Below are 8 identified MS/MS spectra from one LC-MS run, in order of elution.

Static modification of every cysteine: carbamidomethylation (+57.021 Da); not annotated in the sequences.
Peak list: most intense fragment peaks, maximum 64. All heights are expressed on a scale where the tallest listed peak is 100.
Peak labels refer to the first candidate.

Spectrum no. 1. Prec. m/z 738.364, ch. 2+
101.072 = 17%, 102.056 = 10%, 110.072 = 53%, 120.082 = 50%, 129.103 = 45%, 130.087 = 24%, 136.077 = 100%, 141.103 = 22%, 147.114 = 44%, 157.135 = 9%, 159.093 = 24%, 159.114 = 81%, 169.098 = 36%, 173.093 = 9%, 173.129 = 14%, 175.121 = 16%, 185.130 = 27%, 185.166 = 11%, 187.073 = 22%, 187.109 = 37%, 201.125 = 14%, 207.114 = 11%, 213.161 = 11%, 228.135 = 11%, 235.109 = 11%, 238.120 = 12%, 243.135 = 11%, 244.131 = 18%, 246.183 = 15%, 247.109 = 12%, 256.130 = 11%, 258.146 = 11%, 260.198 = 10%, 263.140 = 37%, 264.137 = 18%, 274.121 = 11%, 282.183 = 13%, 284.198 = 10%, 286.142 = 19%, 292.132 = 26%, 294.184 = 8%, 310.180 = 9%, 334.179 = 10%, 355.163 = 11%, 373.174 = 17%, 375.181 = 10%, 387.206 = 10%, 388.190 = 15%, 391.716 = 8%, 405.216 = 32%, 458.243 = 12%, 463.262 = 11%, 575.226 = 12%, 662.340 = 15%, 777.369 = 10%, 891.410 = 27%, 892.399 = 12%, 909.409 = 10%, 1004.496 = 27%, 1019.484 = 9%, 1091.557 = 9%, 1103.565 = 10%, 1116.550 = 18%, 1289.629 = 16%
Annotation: 147.114 y1, 260.198 y2, 662.340 y6, 777.369 y7, 891.410 y8, 1004.496 y9, 1103.565 y10, 1289.629 y12, 187.109 b2, 244.131 b3, 373.174 b4, 129.103 y1-H2O, 130.087 y1-NH3, 169.098 b2-H2O, 355.163 b4-H2O, 159.114 a2, 286.142 int. VGE, 102.056 imm. E
Candidates:
- SVGEVLNDASDELK | 90%
Elemental formula: C61H102N16O26

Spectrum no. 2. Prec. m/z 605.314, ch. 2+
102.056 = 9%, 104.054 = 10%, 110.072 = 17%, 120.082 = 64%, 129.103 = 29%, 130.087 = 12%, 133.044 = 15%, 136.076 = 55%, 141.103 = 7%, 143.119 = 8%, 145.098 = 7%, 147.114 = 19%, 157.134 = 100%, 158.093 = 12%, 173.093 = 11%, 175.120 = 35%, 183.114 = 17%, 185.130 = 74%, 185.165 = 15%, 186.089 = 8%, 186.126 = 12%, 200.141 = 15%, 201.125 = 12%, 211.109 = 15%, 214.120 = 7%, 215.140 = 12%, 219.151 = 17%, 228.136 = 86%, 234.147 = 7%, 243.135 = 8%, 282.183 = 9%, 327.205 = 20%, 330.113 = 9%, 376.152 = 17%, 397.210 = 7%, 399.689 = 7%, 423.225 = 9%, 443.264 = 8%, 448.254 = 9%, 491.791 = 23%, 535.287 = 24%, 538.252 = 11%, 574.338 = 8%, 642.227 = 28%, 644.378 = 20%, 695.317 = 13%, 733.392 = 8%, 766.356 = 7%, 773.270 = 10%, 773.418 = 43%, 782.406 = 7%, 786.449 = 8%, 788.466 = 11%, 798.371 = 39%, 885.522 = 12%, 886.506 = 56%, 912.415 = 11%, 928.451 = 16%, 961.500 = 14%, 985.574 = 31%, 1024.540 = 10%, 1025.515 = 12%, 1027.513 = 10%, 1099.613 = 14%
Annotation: 147.114 y1, 423.225 y3, 538.252 y4, 798.371 y6, 399.689 y6^2, 912.415 y7, 185.130 b2, 129.103 y1-H2O, 130.087 y1-NH3, 157.134 a2, 376.152 int. PYD, 102.056 imm. E, 120.082 imm. F, 136.076 imm. Y
Candidates:
- AILNPYDFEK | 99%
Elemental formula: C57H84N12O17

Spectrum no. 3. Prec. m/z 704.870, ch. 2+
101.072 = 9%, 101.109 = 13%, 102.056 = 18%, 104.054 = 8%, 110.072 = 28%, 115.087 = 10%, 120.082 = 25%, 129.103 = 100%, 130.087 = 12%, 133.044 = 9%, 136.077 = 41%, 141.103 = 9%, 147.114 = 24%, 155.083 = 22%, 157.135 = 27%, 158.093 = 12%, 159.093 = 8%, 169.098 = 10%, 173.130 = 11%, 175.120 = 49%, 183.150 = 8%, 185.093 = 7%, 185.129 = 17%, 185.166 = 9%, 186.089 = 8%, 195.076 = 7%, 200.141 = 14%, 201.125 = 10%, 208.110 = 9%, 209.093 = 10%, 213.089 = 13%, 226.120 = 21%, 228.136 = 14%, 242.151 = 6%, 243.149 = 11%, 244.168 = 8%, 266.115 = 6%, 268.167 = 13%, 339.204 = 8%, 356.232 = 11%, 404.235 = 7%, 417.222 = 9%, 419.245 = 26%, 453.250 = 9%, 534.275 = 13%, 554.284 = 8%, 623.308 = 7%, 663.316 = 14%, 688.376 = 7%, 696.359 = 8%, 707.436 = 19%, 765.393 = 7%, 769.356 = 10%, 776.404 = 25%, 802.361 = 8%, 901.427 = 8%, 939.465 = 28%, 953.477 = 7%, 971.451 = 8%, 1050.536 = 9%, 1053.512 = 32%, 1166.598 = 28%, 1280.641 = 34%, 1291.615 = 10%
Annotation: 175.120 y1, 419.245 y3, 534.275 y4, 663.316 y5, 776.404 y6, 939.465 y7, 1053.512 y8, 1166.598 y9, 1280.641 y10, 243.149 b2, 356.232 b3, 158.093 y1-NH3, 226.120 b2-NH3, 339.204 b3-NH3, 453.250 b4-NH3, 101.109 a1, 696.359 precursor-NH3^2, 102.056 imm. E, 104.054 imm. M, 136.077 imm. Y
Candidates:
- KNLNYLEDIMR | 99%
Elemental formula: C61H101N17O19S

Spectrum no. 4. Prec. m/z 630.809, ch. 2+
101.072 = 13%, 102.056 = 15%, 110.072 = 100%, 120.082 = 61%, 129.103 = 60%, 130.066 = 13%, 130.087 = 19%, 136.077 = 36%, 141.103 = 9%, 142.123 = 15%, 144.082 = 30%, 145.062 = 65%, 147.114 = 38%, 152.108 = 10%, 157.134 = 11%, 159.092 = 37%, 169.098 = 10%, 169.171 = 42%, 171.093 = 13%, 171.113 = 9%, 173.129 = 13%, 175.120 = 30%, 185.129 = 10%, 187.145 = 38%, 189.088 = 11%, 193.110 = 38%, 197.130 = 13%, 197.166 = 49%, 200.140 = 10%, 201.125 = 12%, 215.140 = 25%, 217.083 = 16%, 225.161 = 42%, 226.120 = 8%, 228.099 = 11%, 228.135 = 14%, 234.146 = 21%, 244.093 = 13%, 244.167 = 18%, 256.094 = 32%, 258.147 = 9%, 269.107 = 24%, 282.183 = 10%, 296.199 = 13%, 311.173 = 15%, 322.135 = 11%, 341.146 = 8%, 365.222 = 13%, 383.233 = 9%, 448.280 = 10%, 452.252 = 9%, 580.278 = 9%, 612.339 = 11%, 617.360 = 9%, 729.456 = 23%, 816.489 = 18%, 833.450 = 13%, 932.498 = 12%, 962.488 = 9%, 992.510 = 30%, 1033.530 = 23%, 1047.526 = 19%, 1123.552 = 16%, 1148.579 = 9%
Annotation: 175.120 y1, 580.278 y4, 992.510 y8, 1123.552 y9, 269.107 b2, 322.135 b3-H2O, 102.056 imm. E, 110.072 imm. H, 120.082 imm. F
Candidates:
- HMALLDEFER | 90%
Elemental formula: C55H85N15O17S

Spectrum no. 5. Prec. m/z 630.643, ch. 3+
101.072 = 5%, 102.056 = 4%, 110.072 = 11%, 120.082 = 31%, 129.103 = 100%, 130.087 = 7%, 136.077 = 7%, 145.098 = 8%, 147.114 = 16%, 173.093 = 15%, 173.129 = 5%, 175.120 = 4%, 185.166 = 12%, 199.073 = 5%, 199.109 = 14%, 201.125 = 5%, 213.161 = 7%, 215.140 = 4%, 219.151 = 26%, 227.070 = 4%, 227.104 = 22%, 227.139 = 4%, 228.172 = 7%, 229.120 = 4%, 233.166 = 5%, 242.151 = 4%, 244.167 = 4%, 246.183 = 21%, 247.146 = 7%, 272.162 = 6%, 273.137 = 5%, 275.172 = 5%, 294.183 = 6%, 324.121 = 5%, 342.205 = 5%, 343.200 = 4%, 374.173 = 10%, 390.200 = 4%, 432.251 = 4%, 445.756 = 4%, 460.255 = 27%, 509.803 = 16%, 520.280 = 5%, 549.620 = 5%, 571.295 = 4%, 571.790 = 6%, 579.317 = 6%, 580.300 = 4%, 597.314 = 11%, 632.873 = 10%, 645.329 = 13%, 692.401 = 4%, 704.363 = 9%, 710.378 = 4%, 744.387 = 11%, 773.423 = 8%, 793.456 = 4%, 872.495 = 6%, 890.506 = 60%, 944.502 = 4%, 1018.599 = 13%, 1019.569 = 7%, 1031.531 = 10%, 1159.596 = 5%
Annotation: 175.120 y1, 460.255 y4, 597.314 y5, 744.387 y6, 944.502 y8, 1031.531 y9, 1159.596 y10, 580.300 y10^2, 710.378 y12^2, 571.295 y10-H2O^2, 571.790 y10-NH3^2, 227.070 b2-H2O, 324.121 b3-H2O, 102.056 a1, 374.173 int. PEF, 101.072 imm. Q, 110.072 imm. H, 120.082 imm. F
Candidates:
- EDPEFIQSSLFHPSTR | 99%
Elemental formula: C84H124N22O28

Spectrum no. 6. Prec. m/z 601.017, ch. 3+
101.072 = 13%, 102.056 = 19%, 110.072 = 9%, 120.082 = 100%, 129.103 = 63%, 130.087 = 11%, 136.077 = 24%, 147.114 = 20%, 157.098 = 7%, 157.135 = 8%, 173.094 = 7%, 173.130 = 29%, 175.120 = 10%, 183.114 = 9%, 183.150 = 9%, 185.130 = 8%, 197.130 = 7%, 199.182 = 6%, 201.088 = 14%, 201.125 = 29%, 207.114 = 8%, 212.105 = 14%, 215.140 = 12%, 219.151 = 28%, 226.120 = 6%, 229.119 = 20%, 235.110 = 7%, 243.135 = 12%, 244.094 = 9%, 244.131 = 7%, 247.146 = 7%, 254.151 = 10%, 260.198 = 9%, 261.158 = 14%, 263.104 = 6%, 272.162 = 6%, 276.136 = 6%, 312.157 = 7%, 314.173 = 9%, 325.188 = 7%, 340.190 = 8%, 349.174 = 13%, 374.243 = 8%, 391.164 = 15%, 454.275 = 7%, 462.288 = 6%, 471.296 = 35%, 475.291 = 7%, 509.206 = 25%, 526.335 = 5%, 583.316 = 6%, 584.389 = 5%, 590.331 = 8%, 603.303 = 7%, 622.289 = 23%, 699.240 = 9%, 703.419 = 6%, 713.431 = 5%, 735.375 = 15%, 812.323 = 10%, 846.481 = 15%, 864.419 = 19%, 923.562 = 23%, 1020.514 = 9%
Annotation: 147.114 y1, 260.198 y2, 374.243 y3, 471.296 y4, 713.431 y6, 923.562 y8, 462.288 y8^2, 526.335 y9^2, 247.146 b2, 129.103 y1-H2O, 130.087 y1-NH3, 219.151 a2, 325.188 int. IPN, 340.190 int. PIE, 391.164 int. FQD, 101.072 imm. Q, 102.056 imm. E, 120.082 imm. F
Candidates:
- VFQDFLKPIEIPNLK | 99%
Elemental formula: C87H137N19O22

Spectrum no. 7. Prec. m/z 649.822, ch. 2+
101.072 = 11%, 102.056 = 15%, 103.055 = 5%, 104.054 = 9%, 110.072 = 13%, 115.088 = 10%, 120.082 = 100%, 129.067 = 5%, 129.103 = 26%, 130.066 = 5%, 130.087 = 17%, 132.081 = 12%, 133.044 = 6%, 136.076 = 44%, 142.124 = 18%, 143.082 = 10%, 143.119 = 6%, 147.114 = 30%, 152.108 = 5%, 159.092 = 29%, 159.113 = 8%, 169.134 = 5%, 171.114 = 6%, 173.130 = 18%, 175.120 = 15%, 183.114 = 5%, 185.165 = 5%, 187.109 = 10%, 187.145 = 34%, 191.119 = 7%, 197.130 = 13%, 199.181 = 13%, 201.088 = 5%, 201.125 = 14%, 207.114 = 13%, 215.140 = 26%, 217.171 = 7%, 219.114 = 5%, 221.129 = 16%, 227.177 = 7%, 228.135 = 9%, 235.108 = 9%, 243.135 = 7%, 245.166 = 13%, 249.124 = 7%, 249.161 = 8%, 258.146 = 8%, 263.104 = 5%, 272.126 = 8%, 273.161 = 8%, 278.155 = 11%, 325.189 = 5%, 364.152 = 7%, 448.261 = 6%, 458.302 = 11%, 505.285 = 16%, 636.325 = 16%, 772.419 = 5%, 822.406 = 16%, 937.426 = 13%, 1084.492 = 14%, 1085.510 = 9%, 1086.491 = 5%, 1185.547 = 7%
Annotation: 147.114 y1, 278.155 y2, 448.261 y4, 505.285 y5, 636.325 y6, 822.406 y7, 937.426 y8, 1084.492 y9, 1185.547 y10, 215.140 b2, 129.103 y1-H2O, 130.087 y1-NH3, 197.130 b2-H2O, 187.145 a2, 143.119 int. GL-CO, 171.114 int. GL, 221.129 int. TF-CO, 228.135 int. GGL, 235.108 int. FD-CO, 249.124 int. TF, 263.104 int. FD, 364.152 int. TFD, 104.054 imm. M, 120.082 imm. F, 159.092 imm. W
Candidates:
- ITFDWMGGLMK | 99%
Elemental formula: C60H91N13O15S2

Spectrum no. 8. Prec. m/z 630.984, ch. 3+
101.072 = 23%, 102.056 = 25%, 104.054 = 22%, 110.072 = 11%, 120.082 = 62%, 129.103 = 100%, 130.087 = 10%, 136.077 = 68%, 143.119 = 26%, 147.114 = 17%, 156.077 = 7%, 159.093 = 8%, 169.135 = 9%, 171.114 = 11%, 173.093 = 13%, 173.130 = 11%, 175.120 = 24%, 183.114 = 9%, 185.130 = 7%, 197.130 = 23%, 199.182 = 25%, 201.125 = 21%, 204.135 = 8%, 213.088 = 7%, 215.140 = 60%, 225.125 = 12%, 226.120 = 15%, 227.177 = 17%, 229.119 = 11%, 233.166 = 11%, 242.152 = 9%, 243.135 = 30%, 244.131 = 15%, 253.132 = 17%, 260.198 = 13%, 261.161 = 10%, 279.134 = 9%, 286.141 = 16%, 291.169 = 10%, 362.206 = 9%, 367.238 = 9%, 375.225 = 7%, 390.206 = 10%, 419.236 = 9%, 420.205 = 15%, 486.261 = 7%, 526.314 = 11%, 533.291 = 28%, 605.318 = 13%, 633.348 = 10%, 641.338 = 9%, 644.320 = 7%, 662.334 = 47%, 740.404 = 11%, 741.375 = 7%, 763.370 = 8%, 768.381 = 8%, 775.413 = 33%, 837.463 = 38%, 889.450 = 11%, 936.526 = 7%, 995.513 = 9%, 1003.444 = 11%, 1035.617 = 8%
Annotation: 175.120 y1, 420.205 y3, 533.291 y4, 662.334 y5, 775.413 y6, 227.177 b2, 1003.444 b9, 644.320 y5-H2O, 199.182 a2, 286.141 int. GDI, 101.072 imm. Q, 102.056 imm. E, 104.054 imm. M
Candidates:
- ILQEDMTGDIIELMNR | 90%
Elemental formula: C79H135N21O28S2
Probable co-eluting peptide: LEFLEMLQNGQDLASGK/3 at m/z 631.66, with 147.114 y1, 204.135 y2, 243.135 b2, 291.169 y3, 362.206 y4, 390.206 b3, 763.370 b6

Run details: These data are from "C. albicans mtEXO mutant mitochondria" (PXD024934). Species sampled: Candida albicans. The enzyme used for digestion was trypsin. Recorded with HCD fragmentation (instrument: LTQ Orbitrap Elite).